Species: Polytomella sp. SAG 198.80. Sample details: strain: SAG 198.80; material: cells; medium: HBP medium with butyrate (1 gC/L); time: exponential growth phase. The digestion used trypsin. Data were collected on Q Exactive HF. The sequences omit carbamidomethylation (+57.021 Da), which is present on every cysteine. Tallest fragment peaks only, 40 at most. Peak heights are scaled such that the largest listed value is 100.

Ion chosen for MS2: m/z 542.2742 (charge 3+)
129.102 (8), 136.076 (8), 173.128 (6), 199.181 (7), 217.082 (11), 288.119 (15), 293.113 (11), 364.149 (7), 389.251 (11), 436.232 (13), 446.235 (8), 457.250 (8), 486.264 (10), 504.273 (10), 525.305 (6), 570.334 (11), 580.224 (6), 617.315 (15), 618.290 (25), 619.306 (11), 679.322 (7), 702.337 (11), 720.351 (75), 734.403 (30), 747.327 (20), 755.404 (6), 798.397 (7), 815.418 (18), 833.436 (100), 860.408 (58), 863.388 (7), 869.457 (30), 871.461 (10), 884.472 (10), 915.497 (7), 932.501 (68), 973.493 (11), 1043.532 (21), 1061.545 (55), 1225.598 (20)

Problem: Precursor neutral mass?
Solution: Multiplying (m/z − 1.00728) by 3 gives a neutral mass of 1623.801 Da.

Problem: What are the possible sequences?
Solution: ISEAYEVLTDDNKK
Confidence: 0.99

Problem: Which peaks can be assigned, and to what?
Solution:
mz,ion
389.251,y3
504.273,y4
619.306,y5
720.351,y6
833.436,y7
932.501,y8
1061.545,y9
129.102,y1-H2O
486.264,y4-H2O
702.337,y6-H2O
815.418,y7-H2O
1043.532,y9-H2O
173.128,a2
217.082,internal SE
288.119,internal SEA
293.113,internal YE
364.149,internal EAY
136.076,Y immonium

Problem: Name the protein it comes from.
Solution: Uncharacterized protein (PPAR00522_LOCUS6461, A0A7S0URQ0, Polytomella parva), residues 108 to 121.